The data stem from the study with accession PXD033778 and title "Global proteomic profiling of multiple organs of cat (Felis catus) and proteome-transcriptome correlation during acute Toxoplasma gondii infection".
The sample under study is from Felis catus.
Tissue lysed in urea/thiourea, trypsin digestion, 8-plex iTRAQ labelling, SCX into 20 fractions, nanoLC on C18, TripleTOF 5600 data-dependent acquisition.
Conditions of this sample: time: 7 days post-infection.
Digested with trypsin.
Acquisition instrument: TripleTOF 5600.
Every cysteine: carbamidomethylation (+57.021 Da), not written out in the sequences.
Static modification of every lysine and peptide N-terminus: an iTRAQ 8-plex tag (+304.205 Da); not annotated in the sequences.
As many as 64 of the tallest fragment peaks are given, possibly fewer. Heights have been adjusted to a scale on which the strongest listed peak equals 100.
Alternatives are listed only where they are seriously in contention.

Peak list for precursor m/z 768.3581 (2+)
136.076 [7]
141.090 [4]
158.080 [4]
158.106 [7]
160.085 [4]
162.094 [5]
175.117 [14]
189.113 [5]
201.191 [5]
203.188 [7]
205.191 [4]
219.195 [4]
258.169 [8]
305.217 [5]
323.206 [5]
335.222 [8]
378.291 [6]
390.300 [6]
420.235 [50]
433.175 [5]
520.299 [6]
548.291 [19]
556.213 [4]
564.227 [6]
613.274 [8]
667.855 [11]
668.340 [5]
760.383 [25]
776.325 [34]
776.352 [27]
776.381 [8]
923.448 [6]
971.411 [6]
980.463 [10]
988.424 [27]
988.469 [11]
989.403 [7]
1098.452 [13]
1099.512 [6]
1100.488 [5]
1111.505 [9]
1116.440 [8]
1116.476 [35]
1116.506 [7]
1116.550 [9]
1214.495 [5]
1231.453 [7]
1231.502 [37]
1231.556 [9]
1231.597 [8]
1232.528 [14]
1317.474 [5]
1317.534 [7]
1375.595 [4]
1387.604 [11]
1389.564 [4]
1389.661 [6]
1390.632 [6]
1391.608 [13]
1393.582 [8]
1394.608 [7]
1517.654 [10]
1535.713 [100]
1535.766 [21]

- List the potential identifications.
  DQPDYGMYSR
Assignment confidence: confident, 99%

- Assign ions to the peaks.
  p at 1535.71, b1 at 420.24, y9 at 1116.48, y6 at 776.35, y8 at 988.42, b4 at 760.38, b2 at 548.29, y1 at 175.12, y9-H2O at 1098.45, b6 at 980.46, b7 at 1111.51, y5 at 613.27, immonium Y at 136.08, y8-NH3 at 971.41, a2 at 520.30, b5 at 923.45, int PDYG at 433.18

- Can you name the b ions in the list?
  b1, b2, b4, b5, b6 and b7.

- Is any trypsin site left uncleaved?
  None present.

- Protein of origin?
  Dedicator of cytokinesis 2 (DOCK2, A0ABI7Z8K3), residues 205 to 214.